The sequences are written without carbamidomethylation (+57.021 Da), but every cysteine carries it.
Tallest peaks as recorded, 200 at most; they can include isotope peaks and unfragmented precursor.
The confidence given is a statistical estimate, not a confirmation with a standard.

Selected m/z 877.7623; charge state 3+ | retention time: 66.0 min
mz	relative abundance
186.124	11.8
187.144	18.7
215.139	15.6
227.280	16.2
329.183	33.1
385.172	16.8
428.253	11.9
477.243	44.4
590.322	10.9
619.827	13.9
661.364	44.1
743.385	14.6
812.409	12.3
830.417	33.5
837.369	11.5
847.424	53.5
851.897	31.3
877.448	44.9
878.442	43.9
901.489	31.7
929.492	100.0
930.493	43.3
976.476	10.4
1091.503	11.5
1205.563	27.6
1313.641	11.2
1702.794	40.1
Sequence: VRDMIQSVPTGELNDEGEALSQSR
Match probability: 90%
Modified residues: none
Precursor mass error: +1.7 ppm
Explained intensity: 77%
Species: Paracoccus denitrificans
Interpreted peaks: y4 (477.243); y5 (590.322); y6 (661.364); y8 (847.424); y9 (976.476); y10 (1091.503); y11 (1205.563); y16 (1702.794); y16++ (851.897); b6 (743.385); b7 (830.417); b8 (929.492); b12 (1313.641); b7-H2O (812.409); a8 (901.489); internal-IQS (329.183); internal-PTGE (385.172); internal-IQSV (428.253); b8 isotope (930.493)

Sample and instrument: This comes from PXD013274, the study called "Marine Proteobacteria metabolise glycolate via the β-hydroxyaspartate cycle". Source organism: Paracoccus denitrificans PD1222. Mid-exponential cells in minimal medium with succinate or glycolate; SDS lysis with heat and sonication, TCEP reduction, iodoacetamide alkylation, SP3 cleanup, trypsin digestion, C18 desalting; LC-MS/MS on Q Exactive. Experimental condition: strain: PD1222; material: cells; time: mid-exponential phase; extract: SDS lysate, tryptic peptides (SP3). Enzyme used for proteolysis: trypsin. Spectra from Q Exactive.